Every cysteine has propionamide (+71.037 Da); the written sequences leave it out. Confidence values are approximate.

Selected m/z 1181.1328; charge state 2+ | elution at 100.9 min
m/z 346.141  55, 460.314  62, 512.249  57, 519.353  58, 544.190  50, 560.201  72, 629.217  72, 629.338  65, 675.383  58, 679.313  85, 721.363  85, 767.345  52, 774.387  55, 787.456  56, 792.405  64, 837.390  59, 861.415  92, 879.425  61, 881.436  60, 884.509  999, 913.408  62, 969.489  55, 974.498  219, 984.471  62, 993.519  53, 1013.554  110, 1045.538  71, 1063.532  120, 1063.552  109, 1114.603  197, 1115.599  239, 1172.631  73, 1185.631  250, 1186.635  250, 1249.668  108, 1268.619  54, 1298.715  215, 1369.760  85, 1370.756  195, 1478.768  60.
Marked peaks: 460.314 (y4), 787.456 (y7 +PTE), 884.509 (y8 +P), 1013.554 (y9 +E), 1114.603 (y10 +T), 1185.631 (y11 +A), 1298.715 (y12 +L), 1369.760 (y13 +A), 721.363 (b6), 792.405 (b7 +A), 879.425 (b8 +S), 1063.552 (b10 +LA), 993.519 (y19-H2O 2+), 1115.599 (y21-H2O 2+), 774.387 (b7-H2O), 861.415 (b8-H2O), 974.498 (b9-H2O), 1045.538 (b10-H2O), 1172.631 (prec-NH3 2+), 1186.635 (y11 13C)
Likeliest peptide: LIMDTFASLALATEPPTESLLK
Conf.: 99%
Molecular formula: C107H177N23O34S
Calculated mass: 2360.2549 Da
Precursor mass error: -1.6 ppm
Intensity explained: 70%
Bonds covered: 11 of 21
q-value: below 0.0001
Protein's organism: Homo sapiens
Precursor neutral mass: 2360.251 Da
Cleavage: one end was not made by the enzyme
Stretches of unproven order: L1-F6, P16-E18, S19-K22

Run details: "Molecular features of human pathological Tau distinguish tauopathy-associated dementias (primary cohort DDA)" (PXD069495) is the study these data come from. Sampled organism(s): Homo sapiens. Recorded for this sample: material: cerebral cortex; clinical group: chronic traumatic encephalopathy; extract: sarkosyl-insoluble fraction. Protein digestion was performed with trypsin. MS instrument: timsTOF Pro.